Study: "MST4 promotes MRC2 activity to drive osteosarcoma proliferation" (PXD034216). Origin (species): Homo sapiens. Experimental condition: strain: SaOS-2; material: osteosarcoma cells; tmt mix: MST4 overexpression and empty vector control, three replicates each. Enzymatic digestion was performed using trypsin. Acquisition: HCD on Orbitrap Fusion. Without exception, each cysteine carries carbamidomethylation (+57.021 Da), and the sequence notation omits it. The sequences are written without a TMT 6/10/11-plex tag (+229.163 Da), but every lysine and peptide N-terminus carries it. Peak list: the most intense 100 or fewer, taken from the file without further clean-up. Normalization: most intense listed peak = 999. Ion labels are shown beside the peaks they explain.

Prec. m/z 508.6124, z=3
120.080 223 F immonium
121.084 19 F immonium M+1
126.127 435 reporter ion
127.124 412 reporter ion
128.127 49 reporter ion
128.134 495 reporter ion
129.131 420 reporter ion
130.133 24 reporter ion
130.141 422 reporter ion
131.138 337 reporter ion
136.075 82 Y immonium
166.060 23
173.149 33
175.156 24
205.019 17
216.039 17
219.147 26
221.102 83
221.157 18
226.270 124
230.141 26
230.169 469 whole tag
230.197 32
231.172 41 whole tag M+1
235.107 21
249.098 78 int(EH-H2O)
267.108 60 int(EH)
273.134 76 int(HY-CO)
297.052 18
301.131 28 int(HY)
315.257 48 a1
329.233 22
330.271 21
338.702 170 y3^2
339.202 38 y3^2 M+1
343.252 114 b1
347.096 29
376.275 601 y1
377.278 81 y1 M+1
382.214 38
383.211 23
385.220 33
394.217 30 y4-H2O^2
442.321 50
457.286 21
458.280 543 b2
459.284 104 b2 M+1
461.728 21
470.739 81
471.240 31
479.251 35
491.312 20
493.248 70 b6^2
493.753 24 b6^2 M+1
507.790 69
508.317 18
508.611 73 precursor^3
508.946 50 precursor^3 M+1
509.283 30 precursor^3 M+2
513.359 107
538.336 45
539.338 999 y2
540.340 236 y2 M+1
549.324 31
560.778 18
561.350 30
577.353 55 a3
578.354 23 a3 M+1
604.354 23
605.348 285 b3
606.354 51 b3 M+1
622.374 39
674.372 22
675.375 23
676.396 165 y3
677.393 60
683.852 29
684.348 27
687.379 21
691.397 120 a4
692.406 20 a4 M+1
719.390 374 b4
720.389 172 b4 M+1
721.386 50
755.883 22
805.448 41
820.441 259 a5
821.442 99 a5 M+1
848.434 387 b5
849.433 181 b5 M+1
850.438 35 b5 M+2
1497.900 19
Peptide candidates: {"LDFNEHYK": 0.99}
PTMs: only the fixed ones
Cleavages seen: 7 of 7
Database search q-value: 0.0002
Protein match: Gamma-tubulin complex component 3 (TUBGCP3, Q96CW5)
Location: 880-887
Taxon: Homo sapiens